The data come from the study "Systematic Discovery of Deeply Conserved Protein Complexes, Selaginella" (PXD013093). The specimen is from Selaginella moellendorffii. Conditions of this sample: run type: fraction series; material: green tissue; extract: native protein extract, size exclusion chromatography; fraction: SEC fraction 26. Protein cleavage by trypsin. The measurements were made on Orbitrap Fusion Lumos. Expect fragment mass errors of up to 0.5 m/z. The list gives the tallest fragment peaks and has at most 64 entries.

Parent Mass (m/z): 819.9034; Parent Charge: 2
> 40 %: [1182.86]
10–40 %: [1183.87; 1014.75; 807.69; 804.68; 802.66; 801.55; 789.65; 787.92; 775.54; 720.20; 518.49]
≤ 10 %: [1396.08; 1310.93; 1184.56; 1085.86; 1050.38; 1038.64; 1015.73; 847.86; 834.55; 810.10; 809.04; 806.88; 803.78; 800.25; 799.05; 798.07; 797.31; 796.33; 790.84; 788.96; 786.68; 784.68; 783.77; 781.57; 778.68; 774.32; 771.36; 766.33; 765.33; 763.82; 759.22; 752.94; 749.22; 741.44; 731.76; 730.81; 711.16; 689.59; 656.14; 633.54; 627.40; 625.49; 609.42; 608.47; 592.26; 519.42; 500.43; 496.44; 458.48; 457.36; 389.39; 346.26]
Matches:
  AEQQPAPVESTQEPK	0.99
PTMs: none
Intensity explained: 47%
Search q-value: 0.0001
From protein: Uncharacterized protein (SELMODRAFT_447462, D8SZP3)
Taxon: Selaginella moellendorffii
Observed mass: 1637.792 Da
Fragment ions: 689.59 y6, 1014.75 y9, 1085.86 y10, 1182.86 y11, 592.26 y11 2+, 1310.93 y12, 656.14 y12 2+, 720.20 y13 2+, 784.68 y14 2+, 457.36 b4, 625.49 b6, 801.55 y7-NH3, 775.54 y14-H2O 2+, 608.47 b6-NH3, 804.68 b8-NH3, 1015.73 y9 iso1, 1183.87 y11 iso1